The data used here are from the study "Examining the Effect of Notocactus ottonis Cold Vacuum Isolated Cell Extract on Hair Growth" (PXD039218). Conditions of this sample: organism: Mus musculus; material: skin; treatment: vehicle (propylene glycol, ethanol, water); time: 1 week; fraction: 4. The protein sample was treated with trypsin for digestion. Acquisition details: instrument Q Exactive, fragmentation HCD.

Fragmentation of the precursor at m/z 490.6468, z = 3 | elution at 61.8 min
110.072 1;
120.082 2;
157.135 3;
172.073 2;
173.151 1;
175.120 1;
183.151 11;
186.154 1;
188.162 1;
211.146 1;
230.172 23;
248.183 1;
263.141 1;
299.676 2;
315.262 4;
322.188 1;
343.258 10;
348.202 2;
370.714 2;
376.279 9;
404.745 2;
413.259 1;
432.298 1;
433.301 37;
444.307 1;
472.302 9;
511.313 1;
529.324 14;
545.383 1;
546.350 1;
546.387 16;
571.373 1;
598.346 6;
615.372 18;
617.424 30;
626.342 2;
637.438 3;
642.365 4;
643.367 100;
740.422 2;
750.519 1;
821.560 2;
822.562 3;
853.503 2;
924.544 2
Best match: (tmt)-LEGNPIALGK(tmt) (0.99)
Modifications: a TMT 6/10/11-plex tag on the N-terminus and a TMT 6/10/11-plex tag on K10; Calculated monoisotopic mass: 1468.9019 Da; Error: +11.3 ppm; Matched intensity: 86%; Backbone bonds with an ion: 9 of 9; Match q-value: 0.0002; Protein match: Mimecan (Ogn, Q62000); Protein positions: 272-281; Order not fixed by the main ion series: none
Identified fragments:
643.367: b4
433.301: y2
617.424: y4
230.172: intact tag
615.372: a4
546.387: y3
529.324: b3
183.151: internal PI-CO
343.258: b1
472.302: b2
376.279: y1
315.262: a1
626.342: b4-NH3
740.422: b5
172.073: internal GN
853.503: b6
924.544: b7
444.307: a2
511.313: b3-H2O
211.146: internal PI